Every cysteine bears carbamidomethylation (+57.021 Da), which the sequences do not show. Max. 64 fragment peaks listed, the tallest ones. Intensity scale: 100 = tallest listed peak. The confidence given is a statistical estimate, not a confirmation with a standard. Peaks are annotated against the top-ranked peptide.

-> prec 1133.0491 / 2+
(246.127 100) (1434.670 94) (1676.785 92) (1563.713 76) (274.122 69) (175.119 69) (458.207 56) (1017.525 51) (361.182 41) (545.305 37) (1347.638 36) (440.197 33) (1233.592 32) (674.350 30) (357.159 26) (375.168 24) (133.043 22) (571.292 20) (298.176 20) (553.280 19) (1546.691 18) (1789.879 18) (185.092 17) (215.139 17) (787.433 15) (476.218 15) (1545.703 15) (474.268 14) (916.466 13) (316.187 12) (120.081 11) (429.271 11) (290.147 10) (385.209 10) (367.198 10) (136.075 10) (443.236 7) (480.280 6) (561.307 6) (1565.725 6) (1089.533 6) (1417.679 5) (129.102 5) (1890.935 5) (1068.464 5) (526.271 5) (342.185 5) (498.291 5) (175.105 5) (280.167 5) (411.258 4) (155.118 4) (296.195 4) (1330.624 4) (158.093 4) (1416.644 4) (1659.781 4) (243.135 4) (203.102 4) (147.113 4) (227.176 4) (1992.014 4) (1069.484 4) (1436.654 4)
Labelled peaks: 175.119 is y1; 290.147 is y2; 361.182 is y3; 474.268 is y4; 545.305 is y5; 674.350 is y6; 787.433 is y7; 916.466 is y8; 1017.525 is y9; 1233.592 is y11; 1347.638 is y12; 1434.670 is y13; 1563.713 is y14; 1676.785 is y15; 1789.879 is y16; 1890.935 is y17; 274.122 is b2; 375.168 is b3; 476.218 is b4; 158.093 is y1-NH3; 1330.624 is y12-NH3; 1416.644 is y13-H2O; 1545.703 is y14-H2O; 1546.691 is y14-NH3; 1659.781 is y15-NH3; 357.159 is b3-H2O; 458.207 is b4-H2O; 571.292 is b5-H2O; 133.043 is a1; 246.127 is a2; 185.092 is internal TT-H2O; 203.102 is internal TT; 215.139 is internal IT; 227.176 is internal LL; 243.135 is internal LE; 298.176 is internal ITT-H2O; 316.187 is internal ITT; 385.209 is internal EAIA; 429.271 is internal ITTL
Proposed peptides:
1. CITTLLESNTDTEIEAIADR (confidence 99%)
Elemental formula: C93H157N25O38S | Matched intensity: 86% | Protein match: Double-strand break repair protein (LOC118263515, A0A2H1WIB5) | Organism: Spodoptera frugiperda | Residues the ladder does not order: C1-I2, T10-D11

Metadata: Species listed for the study: Spodoptera frugiperda and Trichoplusia ni. The sample: strain: Sf21; material: cells; extract: tryptic peptides, high pH reversed-phase prefractionated; method: MaxQuant Andromeda peak list, HCD FTMS. The protease here was trypsin. The software merged each recognised isotope cluster into one peak at charge 1.